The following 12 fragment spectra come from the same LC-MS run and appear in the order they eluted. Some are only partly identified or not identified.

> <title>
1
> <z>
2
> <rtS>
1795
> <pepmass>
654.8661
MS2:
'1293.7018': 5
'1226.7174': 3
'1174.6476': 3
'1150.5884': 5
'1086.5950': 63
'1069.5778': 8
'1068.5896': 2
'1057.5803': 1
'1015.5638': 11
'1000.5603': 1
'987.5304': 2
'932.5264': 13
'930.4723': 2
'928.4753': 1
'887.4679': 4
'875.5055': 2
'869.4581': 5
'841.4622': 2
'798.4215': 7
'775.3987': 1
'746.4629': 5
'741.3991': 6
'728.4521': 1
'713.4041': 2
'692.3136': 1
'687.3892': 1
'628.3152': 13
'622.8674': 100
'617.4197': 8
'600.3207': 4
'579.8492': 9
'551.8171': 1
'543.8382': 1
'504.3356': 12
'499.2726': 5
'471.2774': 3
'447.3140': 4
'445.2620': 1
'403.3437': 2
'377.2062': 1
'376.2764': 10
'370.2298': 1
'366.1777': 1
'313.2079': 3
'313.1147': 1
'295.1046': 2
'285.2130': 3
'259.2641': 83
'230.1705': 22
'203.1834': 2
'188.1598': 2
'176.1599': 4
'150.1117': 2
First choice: (tmt)-M(ox)GEELGAK(tmt)
How sure: 0.90
Calculated monoisotopic mass: 1307.7161 Da; Error: +1.2 ppm
Explained peaks: 376.2764 y1, 447.3140 y2, 504.3356 y3, 617.4197 y4, 746.4629 y5, 875.5055 y6, 932.5264 y7, 377.2062 b1, 692.3136 b4, 728.4521 y5-H2O, 370.2298 b2-CH4SO, 499.2726 b3-CH4SO, 628.3152 b4-CH4SO, 741.3991 b5-CH4SO, 798.4215 b6-CH4SO, 869.4581 b7-CH4SO, 622.8674 precursor-CH4SO(2+), 230.1705 tag ion

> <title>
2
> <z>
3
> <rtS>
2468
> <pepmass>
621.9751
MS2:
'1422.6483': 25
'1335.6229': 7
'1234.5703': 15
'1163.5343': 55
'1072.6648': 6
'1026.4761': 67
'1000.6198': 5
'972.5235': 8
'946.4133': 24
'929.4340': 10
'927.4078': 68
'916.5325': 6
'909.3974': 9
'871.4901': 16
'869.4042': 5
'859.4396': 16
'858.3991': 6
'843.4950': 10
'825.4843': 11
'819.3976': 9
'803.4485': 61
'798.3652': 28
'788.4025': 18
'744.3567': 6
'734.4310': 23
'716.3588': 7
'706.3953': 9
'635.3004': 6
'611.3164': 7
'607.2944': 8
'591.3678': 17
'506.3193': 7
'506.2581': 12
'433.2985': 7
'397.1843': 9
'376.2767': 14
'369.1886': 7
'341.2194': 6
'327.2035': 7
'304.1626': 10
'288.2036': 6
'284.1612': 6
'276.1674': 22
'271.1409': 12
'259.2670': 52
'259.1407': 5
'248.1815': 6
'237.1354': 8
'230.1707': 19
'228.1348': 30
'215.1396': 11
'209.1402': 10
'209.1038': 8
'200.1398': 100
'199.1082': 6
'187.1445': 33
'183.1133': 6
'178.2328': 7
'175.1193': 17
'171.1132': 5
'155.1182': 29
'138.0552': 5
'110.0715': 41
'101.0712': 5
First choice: (tmt)-IYLDHAATSPM(ox)DER
How sure: 0.90
Calculated monoisotopic mass: 1862.9036 Da; Error: -0.0 ppm
Explained peaks: 175.1193 y1, 304.1626 y2, 506.3193 b2, 734.4310 b4, 871.4901 b5, 858.3991 y8-CH4SO, 929.4340 y9-CH4SO, 843.4950 a5, 110.0715 immonium H, 230.1707 tag ion

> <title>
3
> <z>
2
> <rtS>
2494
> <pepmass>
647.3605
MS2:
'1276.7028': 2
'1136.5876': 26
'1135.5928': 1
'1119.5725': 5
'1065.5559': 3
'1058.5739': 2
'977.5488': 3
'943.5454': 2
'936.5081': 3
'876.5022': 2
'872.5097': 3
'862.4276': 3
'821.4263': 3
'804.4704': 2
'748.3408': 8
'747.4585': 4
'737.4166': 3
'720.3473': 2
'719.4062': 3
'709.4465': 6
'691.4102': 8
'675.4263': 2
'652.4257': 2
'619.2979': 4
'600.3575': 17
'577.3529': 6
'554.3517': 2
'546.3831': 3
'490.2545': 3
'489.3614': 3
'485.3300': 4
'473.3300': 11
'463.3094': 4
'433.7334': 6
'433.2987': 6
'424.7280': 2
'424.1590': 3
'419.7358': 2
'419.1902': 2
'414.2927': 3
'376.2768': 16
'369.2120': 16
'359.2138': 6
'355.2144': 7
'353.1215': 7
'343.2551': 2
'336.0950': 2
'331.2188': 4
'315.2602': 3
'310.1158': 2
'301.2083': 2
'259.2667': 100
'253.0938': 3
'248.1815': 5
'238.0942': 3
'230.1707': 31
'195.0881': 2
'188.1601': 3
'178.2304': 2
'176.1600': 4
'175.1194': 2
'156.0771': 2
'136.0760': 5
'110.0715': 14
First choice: (tmt)-EMEEIGK(tmt)
How sure: 0.90
Calculated monoisotopic mass: 1292.7052 Da; Error: +1.0 ppm
Explained peaks: 376.2768 y1, 433.2987 y2, 546.3831 y3, 675.4263 y4, 804.4704 y5, 359.2138 b1, 490.2545 b2, 619.2979 b3, 748.3408 b4, 331.2188 a1, 720.3473 a4, 230.1707 tag ion

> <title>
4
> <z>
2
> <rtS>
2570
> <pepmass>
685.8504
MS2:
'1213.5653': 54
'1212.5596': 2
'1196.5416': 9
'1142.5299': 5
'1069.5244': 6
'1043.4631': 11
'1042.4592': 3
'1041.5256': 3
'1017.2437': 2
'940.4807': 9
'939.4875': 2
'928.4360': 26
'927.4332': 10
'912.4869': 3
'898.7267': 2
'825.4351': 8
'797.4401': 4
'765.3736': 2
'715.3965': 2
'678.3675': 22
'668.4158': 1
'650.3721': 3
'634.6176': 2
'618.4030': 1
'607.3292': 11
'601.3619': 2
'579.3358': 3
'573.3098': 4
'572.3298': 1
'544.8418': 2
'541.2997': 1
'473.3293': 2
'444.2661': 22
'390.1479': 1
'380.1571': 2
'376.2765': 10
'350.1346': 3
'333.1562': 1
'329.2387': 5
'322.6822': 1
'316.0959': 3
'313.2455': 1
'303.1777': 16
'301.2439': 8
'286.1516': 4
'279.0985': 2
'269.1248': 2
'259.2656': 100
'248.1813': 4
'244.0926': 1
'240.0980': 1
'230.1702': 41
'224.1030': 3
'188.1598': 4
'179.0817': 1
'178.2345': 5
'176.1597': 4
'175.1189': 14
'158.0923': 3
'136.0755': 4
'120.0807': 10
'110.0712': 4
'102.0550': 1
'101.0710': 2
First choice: (tmt)-VDYAFNEQR
How sure: 0.99
Calculated monoisotopic mass: 1369.6829 Da; Error: +2.4 ppm
Explained peaks: 175.1189 y1, 303.1777 y2, 927.4332 y7, 1042.4592 y8, 329.2387 b1, 444.2661 b2, 607.3292 b3, 678.3675 b4, 825.4351 b5, 158.0923 y1-NH3, 286.1516 y2-NH3, 301.2439 a1, 579.3358 a3, 650.3721 a4, 797.4401 a5, 333.1562 int. AFN, 350.1346 int. DYA, 101.0710 immonium Q, 102.0550 immonium E, 120.0807 immonium F, 136.0755 immonium Y, 230.1702 tag ion

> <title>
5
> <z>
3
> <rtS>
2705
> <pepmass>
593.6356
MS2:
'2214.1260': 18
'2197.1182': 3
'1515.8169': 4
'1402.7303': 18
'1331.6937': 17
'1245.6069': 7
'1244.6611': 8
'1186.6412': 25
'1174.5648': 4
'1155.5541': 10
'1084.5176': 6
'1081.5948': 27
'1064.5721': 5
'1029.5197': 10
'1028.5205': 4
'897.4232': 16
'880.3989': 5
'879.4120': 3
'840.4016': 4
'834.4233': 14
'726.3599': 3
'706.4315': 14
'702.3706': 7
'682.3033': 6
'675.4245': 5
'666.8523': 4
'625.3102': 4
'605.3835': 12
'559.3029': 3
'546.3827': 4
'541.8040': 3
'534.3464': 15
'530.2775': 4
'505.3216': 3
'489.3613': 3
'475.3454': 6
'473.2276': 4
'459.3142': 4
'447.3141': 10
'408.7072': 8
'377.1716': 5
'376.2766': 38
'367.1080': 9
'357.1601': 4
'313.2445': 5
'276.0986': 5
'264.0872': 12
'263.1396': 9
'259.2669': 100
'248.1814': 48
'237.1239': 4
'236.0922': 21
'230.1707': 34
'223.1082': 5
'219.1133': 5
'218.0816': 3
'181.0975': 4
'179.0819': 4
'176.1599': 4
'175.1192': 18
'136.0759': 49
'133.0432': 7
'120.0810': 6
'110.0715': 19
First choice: no reliable match

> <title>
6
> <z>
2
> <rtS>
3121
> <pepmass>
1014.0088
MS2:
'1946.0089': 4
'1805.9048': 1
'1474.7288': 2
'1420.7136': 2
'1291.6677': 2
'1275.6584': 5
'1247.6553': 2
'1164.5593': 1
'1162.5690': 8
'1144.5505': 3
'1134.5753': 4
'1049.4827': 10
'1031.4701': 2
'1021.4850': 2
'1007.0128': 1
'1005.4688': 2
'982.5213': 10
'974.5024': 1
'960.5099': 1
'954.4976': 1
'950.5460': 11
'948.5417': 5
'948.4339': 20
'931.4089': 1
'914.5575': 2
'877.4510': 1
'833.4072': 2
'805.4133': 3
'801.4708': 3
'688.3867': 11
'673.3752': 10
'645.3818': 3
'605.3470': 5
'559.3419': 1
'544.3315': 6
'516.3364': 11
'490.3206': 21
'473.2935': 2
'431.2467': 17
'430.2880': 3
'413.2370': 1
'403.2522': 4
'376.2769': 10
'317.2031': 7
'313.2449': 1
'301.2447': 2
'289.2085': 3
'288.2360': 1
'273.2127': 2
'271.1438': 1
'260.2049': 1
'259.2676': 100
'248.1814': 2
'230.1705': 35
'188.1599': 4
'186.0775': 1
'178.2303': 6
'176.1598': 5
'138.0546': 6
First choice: (tmt)-SNIEC(cam)DTLIM(ox)DNK(tmt)
How sure: 0.99
Calculated monoisotopic mass: 2026.0117 Da; Error: -4.3 ppm
Explained peaks: 376.2769 y1, 490.3206 y2, 605.3470 y3, 317.2031 b1, 431.2467 b2, 544.3315 b3, 673.3752 b4, 833.4072 b5, 948.4339 b6, 1049.4827 b7, 1162.5690 b8, 1275.6584 b9, 473.2935 y2-NH3, 688.3867 y4-CH4SO, 801.4708 y5-CH4SO, 914.5575 y6-CH4SO, 413.2370 b2-H2O, 931.4089 b6-NH3, 1031.4701 b7-H2O, 1144.5505 b8-H2O, 289.2085 a1, 403.2522 a2, 516.3364 a3, 645.3818 a4, 805.4133 a5, 1021.4850 a7, 1134.5753 a8, 1247.6553 a9, 230.1705 tag ion

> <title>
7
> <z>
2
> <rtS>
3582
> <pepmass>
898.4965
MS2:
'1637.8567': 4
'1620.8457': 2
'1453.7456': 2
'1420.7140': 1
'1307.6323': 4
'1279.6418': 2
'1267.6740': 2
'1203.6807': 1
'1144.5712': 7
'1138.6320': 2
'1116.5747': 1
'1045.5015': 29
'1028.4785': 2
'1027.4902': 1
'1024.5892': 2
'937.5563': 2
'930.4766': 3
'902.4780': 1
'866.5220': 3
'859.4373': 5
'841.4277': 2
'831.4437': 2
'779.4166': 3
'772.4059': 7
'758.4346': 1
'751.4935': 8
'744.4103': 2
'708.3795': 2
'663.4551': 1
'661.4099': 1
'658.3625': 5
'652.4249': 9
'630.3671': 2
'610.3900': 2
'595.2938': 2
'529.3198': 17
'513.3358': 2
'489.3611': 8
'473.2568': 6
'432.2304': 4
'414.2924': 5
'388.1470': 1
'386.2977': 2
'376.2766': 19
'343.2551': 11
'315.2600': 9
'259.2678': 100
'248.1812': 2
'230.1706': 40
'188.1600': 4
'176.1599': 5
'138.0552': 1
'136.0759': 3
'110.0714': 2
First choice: (tmt)-LADENSADVYLK(tmt)
How sure: 0.99
Calculated monoisotopic mass: 1794.9769 Da; Error: +0.8 ppm
Explained peaks: 376.2766 y1, 489.3611 y2, 652.4249 y3, 751.4935 y4, 866.5220 y5, 937.5563 y6, 1024.5892 y7, 1138.6320 y8, 1267.6740 y9, 1453.7456 y11, 343.2551 b1, 414.2924 b2, 529.3198 b3, 658.3625 b4, 772.4059 b5, 859.4373 b6, 930.4766 b7, 1045.5015 b8, 1144.5712 b9, 1307.6323 b10, 1420.7140 b11, 841.4277 b6-H2O, 1027.4902 b8-H2O, 1028.4785 b8-NH3, 315.2600 a1, 386.2977 a2, 630.3671 a4, 744.4103 a5, 831.4437 a6, 902.4780 a7, 1116.5747 a9, 1279.6418 a10, 388.1470 int. NSAD, 136.0759 immonium Y, 230.1706 tag ion

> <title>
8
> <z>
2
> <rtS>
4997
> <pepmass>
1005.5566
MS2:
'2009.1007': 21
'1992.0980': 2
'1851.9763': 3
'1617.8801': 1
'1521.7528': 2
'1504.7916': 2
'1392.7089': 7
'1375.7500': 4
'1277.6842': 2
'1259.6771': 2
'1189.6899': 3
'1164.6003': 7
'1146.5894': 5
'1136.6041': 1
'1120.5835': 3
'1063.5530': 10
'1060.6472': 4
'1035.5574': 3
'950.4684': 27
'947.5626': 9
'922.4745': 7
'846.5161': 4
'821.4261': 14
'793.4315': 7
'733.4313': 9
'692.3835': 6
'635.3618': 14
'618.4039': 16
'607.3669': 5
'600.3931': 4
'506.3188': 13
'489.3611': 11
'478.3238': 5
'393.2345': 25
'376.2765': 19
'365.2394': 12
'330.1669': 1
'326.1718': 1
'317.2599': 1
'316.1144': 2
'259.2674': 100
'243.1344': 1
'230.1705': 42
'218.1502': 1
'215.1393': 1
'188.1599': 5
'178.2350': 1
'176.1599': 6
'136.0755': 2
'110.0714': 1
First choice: (tmt)-YLEGEEITIDELK(tmt)
How sure: 0.99
Calculated monoisotopic mass: 2009.0974 Da; Error: +0.6 ppm
Explained peaks: 376.2765 y1, 489.3611 y2, 618.4039 y3, 733.4313 y4, 846.5161 y5, 947.5626 y6, 1060.6472 y7, 1189.6899 y8, 1375.7500 y10, 1504.7916 y11, 1617.8801 y12, 393.2345 b1, 506.3188 b2, 635.3618 b3, 692.3835 b4, 821.4261 b5, 950.4684 b6, 1063.5530 b7, 1164.6003 b8, 1277.6842 b9, 1392.7089 b10, 1521.7528 b11, 600.3931 y3-H2O, 1146.5894 b8-H2O, 1259.6771 b9-H2O, 365.2394 a1, 478.3238 a2, 607.3669 a3, 793.4315 a5, 922.4745 a6, 1035.5574 a7, 1136.6041 a8, 215.1393 int. IT, 243.1344 int. LE, 316.1144 int. EGE, 330.1669 int. TID, 136.0755 immonium Y, 230.1705 tag ion

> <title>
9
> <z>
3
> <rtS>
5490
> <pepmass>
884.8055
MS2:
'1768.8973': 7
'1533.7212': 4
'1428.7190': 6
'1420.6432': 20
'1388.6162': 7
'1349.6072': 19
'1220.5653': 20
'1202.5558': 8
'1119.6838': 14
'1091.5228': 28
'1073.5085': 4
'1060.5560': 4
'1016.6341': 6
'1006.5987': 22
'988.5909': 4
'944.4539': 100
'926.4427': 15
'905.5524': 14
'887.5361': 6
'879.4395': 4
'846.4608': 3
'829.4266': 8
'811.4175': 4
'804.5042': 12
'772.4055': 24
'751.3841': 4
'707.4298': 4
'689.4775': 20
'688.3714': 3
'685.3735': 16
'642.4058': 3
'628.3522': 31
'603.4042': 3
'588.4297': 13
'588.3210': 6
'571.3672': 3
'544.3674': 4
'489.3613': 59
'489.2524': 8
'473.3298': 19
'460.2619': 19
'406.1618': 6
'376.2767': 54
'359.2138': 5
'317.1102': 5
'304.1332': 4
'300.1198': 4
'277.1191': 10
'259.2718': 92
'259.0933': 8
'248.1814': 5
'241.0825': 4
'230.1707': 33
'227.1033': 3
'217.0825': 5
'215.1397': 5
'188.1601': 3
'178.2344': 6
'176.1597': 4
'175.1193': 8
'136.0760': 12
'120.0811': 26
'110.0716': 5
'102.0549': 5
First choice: (tmt)-ETPAGSGDFEEAILTTDTVIK(tmt)
How sure: 0.99
Calculated monoisotopic mass: 2651.3947 Da; Error: -0.0 ppm
Explained peaks: 376.2767 y1, 489.3613 y2, 588.4297 y3, 689.4775 y4, 804.5042 y5, 905.5524 y6, 1006.5987 y7, 1119.6838 y8, 359.2138 b1, 460.2619 b2, 628.3522 b4, 685.3735 b5, 772.4055 b6, 829.4266 b7, 944.4539 b8, 1091.5228 b9, 1220.5653 b10, 1349.6072 b11, 1420.6432 b12, 1533.7212 b13, 887.5361 y6-H2O, 988.5909 y7-H2O, 811.4175 b7-H2O, 926.4427 b8-H2O, 1073.5085 b9-H2O, 1202.5558 b10-H2O, 215.1397 int. LT, 217.0825 int. TD, 241.0825 int. EE-H2O, 259.0933 int. EE, 277.1191 int. FE, 317.1102 int. GSGD, 406.1618 int. FEE, 102.0549 immonium E, 120.0811 immonium F, 230.1707 tag ion
Another precursor seems to contribute: (tmt)-VLEAM(ox)GVDYIDESEVLTPADEEFHLNK(tmt), 4+, precursor 885.20. Ions: 571.3672 b3, 603.4042 y3, 642.4058 b4, 846.4608 b6, 1060.5560 b8

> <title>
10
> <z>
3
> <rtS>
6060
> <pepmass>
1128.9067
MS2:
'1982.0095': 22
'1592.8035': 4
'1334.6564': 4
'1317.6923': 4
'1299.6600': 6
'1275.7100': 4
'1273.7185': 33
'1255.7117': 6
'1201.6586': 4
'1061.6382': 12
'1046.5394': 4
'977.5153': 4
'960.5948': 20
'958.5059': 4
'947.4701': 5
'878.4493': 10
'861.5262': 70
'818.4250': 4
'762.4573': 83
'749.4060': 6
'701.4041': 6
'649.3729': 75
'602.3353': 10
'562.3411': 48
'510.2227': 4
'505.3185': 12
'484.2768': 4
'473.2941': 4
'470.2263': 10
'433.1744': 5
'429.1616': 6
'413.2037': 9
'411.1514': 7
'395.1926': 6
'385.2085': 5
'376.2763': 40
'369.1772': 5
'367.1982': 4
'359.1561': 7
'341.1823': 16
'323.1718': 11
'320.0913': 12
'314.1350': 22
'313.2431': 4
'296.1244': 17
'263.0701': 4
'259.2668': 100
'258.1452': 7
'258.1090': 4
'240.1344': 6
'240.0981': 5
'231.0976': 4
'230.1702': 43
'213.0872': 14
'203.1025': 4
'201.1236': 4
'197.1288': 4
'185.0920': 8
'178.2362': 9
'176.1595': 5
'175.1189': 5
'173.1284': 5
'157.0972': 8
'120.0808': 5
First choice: no peptide assigned

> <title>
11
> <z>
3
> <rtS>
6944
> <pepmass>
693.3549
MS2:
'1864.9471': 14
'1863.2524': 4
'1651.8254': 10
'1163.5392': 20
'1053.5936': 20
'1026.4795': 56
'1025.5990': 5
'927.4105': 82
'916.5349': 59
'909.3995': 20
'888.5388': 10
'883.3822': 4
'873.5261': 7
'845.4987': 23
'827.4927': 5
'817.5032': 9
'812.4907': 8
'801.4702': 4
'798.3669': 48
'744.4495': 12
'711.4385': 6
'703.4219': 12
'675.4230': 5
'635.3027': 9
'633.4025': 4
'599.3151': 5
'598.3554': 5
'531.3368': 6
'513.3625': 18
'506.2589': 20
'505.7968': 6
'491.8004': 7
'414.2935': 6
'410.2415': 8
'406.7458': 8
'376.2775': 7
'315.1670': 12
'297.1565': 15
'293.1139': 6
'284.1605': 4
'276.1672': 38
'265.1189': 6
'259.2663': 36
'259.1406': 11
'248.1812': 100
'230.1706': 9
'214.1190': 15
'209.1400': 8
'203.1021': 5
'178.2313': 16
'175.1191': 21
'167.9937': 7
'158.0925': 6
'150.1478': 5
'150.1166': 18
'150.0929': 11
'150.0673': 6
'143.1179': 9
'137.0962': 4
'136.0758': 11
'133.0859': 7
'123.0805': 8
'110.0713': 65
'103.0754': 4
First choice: no peptide assigned

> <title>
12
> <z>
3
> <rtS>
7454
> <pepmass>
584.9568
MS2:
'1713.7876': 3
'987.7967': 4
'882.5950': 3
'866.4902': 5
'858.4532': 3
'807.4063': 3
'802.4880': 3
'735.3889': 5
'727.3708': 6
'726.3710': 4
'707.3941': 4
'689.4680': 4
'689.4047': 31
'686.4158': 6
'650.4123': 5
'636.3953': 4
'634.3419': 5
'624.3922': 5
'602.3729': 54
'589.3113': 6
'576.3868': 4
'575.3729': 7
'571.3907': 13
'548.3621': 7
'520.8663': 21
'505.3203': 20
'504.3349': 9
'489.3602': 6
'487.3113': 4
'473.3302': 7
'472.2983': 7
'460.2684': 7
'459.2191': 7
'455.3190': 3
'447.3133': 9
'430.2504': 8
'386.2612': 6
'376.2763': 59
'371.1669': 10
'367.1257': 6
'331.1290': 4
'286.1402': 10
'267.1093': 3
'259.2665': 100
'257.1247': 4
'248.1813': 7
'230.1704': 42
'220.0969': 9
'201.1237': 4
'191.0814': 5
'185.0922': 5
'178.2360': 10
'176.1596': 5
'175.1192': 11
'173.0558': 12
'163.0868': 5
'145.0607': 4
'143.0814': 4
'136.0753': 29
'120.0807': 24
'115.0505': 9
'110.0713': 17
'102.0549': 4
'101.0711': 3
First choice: (tmt)-AEFGTYEHEWVR
How sure: 0.80
Other contenders: other (0.20)
Explained peaks: 175.1192 y1, 460.2684 y3, 589.3113 y4, 726.3710 y5, 430.2504 b2, 634.3419 b4, 735.3889 b5, 707.3941 a5, 102.0549 immonium E, 110.0713 immonium H, 120.0807 immonium F, 136.0753 immonium Y, 230.1704 tag ion

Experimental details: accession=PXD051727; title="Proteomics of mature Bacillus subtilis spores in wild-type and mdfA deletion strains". Taxon: Bacillus subtilis PY79. Experimental condition: strain: PY79; material: mature spores; extract: high pH reversed-phase peptide fraction; fraction: 2. Proteins were digested with trypsin. Data acquired on Orbitrap Fusion.